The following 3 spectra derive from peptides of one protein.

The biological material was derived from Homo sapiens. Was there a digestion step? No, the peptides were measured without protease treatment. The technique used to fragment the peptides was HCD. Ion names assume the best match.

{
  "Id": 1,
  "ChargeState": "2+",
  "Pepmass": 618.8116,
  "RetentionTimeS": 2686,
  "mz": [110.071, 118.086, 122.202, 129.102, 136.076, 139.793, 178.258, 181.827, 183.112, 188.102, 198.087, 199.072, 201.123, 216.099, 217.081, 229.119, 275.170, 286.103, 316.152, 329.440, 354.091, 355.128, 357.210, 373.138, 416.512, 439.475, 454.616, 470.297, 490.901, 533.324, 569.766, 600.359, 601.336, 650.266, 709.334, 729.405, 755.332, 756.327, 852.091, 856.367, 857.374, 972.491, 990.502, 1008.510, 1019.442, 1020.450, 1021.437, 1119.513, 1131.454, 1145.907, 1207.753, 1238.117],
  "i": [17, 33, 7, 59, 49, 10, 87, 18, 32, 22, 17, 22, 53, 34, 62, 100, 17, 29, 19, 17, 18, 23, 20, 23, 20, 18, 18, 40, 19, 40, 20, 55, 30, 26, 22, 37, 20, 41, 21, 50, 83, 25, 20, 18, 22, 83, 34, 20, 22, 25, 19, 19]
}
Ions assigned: 118.086 = y1 +V, 1008.510 = y9, 229.119 = b2 +VE, 357.210 = b3 +K, 470.297 = b4 +I, 601.336 = b5 +M, 729.405 = b6 +Q, 990.502 = b9 +SSS, 1119.513 = b10 +E, 316.152 = y3-H2O, 972.491 = b9-H2O, 201.123 = a2
Proposed peptide: VEKIMQSSSEV - very high

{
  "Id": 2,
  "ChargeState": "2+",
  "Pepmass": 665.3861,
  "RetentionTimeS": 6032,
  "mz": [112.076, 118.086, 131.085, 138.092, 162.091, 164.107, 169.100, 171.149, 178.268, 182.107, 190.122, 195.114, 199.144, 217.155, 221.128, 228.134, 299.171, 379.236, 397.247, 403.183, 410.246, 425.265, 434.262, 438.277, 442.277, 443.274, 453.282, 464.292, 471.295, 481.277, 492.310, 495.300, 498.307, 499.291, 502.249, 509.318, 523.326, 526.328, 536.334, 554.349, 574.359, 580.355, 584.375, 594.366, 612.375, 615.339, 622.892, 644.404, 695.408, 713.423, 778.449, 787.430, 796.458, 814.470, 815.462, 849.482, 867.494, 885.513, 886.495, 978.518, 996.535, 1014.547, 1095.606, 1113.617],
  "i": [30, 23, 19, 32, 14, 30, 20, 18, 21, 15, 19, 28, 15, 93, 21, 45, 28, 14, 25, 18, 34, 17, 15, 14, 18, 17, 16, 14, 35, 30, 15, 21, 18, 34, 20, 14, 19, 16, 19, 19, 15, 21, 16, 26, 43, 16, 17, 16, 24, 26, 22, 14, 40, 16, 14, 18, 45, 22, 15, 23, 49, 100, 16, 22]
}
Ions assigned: 118.086 = y1 +V, 217.155 = y2 +V, 228.134 = b3 +AGV, 299.171 = b4 +A, 499.291 = b6 +SL, 612.375 = b7 +L, 713.423 = b8 +T, 814.470 = b9 +T, 885.513 = b10 +A, 1014.547 = b11 +E, 1113.617 = b12 +V, 199.144 = y2-H2O, 481.277 = b6-H2O, 594.366 = b7-H2O, 695.408 = b8-H2O, 796.458 = b9-H2O, 867.494 = b10-H2O, 996.535 = b11-H2O, 1095.606 = b12-H2O, 471.295 = a6, 584.375 = a7, 403.183 = internal TTAE
Proposed peptide: AGVASLLTTAEVVV - very high

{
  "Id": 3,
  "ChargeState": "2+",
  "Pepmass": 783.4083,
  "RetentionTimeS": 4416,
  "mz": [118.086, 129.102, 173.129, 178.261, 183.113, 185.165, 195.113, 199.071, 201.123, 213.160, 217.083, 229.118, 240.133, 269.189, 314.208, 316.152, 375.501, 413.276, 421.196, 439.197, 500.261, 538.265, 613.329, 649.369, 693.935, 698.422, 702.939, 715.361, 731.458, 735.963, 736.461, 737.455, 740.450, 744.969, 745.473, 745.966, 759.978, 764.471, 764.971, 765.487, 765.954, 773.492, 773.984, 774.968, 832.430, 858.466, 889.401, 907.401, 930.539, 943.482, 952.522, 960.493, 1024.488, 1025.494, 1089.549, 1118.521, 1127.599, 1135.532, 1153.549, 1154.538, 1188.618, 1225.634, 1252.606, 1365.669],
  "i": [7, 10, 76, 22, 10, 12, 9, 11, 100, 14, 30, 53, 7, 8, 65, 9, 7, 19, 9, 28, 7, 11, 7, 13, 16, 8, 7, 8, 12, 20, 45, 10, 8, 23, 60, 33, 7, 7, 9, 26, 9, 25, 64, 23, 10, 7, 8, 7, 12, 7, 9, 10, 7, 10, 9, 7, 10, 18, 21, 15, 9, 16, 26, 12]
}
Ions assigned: 118.086 = y1 +V, 421.196 = y4 +SSE, 1024.488 = y9, 1153.549 = y10 +E, 1252.606 = y11 +V, 1365.669 = y12 +I, 201.123 = b2 +SL, 314.208 = b3 +I, 413.276 = b4 +V, 930.539 = b8, 229.118 = y2-H2O, 316.152 = y3-H2O, 960.493 = y9-CH4SO, 1089.549 = y10-CH4SO, 1135.532 = y10-H2O, 1188.618 = y11-CH4SO, 183.113 = b2-H2O, 765.487 = b7-H2O, 1127.599 = b10-H2O, 173.129 = a2, 185.165 = internal IV-CO, 199.071 = internal SE-H2O, 213.160 = internal IV, 217.083 = internal SE
Proposed peptide: SLIVEKIM(+15.99)QSSSEV - very high

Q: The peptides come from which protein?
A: 60 kDa heat shock protein, mitochondrial (HSPD1, P10809).

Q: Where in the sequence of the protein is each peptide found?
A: SLIVEKIMQSSSEV (488-501), VEKIMQSSSEV (491-501), AGVASLLTTAEVVV (533-546).

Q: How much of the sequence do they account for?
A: The protein has 573 residues and they cover 28 of them (5%).